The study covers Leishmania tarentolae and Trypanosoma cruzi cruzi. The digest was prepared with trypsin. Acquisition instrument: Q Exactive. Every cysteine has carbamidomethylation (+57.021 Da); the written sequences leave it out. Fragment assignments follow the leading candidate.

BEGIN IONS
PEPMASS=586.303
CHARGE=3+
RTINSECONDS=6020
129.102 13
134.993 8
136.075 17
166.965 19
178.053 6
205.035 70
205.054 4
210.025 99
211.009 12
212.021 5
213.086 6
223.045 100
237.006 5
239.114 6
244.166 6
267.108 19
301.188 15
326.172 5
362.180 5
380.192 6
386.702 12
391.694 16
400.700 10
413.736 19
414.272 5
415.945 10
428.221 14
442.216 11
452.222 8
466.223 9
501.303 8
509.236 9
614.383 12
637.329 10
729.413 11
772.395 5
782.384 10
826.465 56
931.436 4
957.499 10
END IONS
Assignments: 129.102 y1-H2O | 136.075 Y immonium | 239.114 a2 | 244.166 y2 | 267.108 b2 | 301.188 y3 | 326.172 internal-PDI | 362.180 b3-H2O | 380.192 b3 | 391.694 b6-H2O²⁺ | 400.700 b6²⁺ | 413.736 y8²⁺ | 414.272 y4 | 466.223 b7²⁺ | 501.303 y5 | 509.236 b4 | 614.383 y6 | 637.329 b5 | 729.413 y7 | 782.384 b6-H2O | 826.465 y8 | 931.436 b7 | 957.499 y9
Peptide call: HELEKYMPDISIGPK
Posterior probability: 99%
Molecular formula: C79H125N19O24S
Intensity explained: 41%
Bond coverage: 12 of 14
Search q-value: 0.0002
Neutral mass: 1755.887 Da
Order not fixed by the main ion series: H1-E2, P14-K15